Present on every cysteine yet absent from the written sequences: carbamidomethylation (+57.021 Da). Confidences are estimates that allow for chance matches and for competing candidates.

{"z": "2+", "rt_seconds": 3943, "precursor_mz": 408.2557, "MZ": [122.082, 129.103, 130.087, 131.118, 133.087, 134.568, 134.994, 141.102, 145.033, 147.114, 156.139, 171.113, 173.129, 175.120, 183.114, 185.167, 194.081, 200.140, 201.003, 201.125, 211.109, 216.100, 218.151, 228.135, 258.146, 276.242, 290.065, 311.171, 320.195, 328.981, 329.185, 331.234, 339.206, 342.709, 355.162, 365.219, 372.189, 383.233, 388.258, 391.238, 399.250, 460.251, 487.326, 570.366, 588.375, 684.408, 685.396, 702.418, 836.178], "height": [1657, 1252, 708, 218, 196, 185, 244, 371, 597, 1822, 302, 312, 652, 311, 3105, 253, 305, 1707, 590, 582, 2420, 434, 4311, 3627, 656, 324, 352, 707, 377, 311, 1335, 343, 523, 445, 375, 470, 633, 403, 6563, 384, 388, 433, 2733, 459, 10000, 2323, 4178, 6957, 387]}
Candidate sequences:
* LNTVGIAK: secure
Mods: none
Formula: C36H66N10O11
Theoretical neutral mass: 814.4913 Da
Explained intensity: 80%
Bonds covered: 7 of 7
Protein: Solute carrier organic anion transporter family member 1B1 (SLCO1B1, Q9Y6L6)
Position in protein: 402-409
Neutral mass: 814.497 Da
Peak labels: 129.103 -> y1-H2O+; 130.087 -> y1-NH3+; 147.114 -> y1+; 171.113 -> internal-GI; 200.140 -> a2+; 201.125 -> y2-NH3+; 211.109 -> b2-NH3+; 216.100 -> internal-NT; 218.151 -> y2+; 228.135 -> b2+; 258.146 -> internal-TVG; 311.171 -> b3-H2O+; 329.185 -> b3+; 331.234 -> y3+; 342.709 -> y7-H2O++; 372.189 -> internal-NTVG; 388.258 -> y4+; 399.250 -> parent-H2O++; 487.326 -> y5+; 570.366 -> y6-H2O+; 588.375 -> y6+; 684.408 -> y7-H2O+; 685.396 -> y7-NH3+; 702.418 -> y7+

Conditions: Material from Homo sapiens was analysed. Peptides were generated by digestion with trypsin. Peptides were fragmented with HCD.